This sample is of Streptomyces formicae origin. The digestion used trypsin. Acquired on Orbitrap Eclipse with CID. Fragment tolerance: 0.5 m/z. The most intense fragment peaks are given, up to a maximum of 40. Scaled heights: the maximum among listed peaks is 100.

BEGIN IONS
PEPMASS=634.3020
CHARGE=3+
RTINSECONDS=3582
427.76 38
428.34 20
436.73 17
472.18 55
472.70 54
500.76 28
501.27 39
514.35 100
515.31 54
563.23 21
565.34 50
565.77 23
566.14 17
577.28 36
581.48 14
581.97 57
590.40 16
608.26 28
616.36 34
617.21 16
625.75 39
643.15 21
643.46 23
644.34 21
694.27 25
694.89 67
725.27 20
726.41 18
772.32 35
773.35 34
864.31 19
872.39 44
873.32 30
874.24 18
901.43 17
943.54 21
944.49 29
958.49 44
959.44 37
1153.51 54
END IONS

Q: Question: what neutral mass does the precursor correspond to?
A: The expression (m/z − 1.00728) × 3 evaluates to 1899.884 Da.

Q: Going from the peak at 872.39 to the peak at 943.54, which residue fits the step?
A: The peaks are 71.15 apart, matching alanine (A) with residue mass 71.04.

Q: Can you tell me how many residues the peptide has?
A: 14 residues in total.

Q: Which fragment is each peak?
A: 514.35 -> y4+, 643.46 -> y5+ +E, 772.32 -> y6+ +E, 901.43 -> y7+ +E, 958.49 -> y8+ +G, 872.39 -> b5+, 943.54 -> b6+ +A, 500.76 -> b7++ +G, 565.34 -> b8++ +E, 694.27 -> b10++ +EE, 864.31 -> b13++ +PEL, 725.27 -> b4+ or y13++, 873.32 -> b5+ 13C

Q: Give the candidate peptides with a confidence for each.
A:
1. [TMTpro]-M[Oxidation]DASFAGEEEPELR, 99%

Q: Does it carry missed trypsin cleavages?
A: None.